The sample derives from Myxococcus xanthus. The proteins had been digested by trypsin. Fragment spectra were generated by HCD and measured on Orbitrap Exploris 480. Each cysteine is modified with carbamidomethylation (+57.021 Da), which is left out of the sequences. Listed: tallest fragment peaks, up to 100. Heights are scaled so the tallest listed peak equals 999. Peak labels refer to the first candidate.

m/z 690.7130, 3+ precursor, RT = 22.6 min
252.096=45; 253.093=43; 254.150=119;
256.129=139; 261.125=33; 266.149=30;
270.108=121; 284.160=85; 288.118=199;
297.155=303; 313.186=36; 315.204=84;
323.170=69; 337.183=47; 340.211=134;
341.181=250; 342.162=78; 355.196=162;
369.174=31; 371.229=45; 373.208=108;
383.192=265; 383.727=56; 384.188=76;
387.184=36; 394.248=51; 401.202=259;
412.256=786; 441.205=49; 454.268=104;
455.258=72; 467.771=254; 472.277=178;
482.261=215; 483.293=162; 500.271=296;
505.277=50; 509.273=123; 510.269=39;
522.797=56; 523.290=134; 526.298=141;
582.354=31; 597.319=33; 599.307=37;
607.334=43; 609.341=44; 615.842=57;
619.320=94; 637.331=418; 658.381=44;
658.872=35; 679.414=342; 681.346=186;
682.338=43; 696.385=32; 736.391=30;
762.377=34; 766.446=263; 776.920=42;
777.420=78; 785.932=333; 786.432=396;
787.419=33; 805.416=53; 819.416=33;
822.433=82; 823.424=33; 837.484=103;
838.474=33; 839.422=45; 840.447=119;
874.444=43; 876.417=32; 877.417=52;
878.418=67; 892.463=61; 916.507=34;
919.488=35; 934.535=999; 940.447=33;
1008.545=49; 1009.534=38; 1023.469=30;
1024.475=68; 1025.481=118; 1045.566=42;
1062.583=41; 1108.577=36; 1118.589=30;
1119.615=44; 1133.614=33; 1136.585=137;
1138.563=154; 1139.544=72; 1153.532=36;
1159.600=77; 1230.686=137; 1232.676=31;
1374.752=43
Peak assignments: y3 +PAK = 315.204 | y4 +P = 412.256 | y5 +A = 483.293 | y6 +V = 582.354 | y7 +P = 679.414 | y7++ = 340.211 | y8 +S = 766.446 | y8++ = 383.727 | y9 +A = 837.484 | y10 +P = 934.535 | y10++ = 467.771 | y11 +Q = 1062.583 | y13 +PA = 1230.686 | y13++ = 615.842 | y15 +GS = 1374.752 | y17++ +PV = 785.932 | b3 +EGT = 288.118 | b4 +L = 401.202 | b5 +V = 500.271 | b6 +P = 597.319 | b7 +V = 696.385 | b9 +GS = 840.447 | b11 +PA = 1008.545 | b12 +Q = 1136.585 | y4-H2O = 394.248 | y11-NH3 = 1045.566 | y11-H2O++ = 522.797 | y11-NH3++ = 523.290 | y13-NH3++ = 607.334 | y17-H2O++ = 776.920 | y17-NH3++ = 777.420 | b3-H2O = 270.108 | b4-H2O = 383.192 | b5-H2O = 482.261 | b9-H2O = 822.433 | b10-H2O = 919.488 | b12-H2O = 1118.589 | a4 = 373.208 | a5 = 472.277 | int(PVG) = 254.150 | int(SPA) = 256.129 | int(APP) = 266.149 | int(SPV) = 284.160 | int(PAQ) = 297.155 | int(PVGS) = 341.181 | int(ASPV) = 355.196 | int(GTLV) = 371.229 | int(SPAQ) = 384.188 | int(PVGSPA) = 509.273 | y17++ M+1 = 786.432
Putative peptide: EGTLVPVGSPAQPASPVAPPAK, confident, 99%
Modified residues: none
Molecular formula: C93H152N24O29
Error: +0.7 ppm
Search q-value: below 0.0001
Observed mass: 2069.117 Da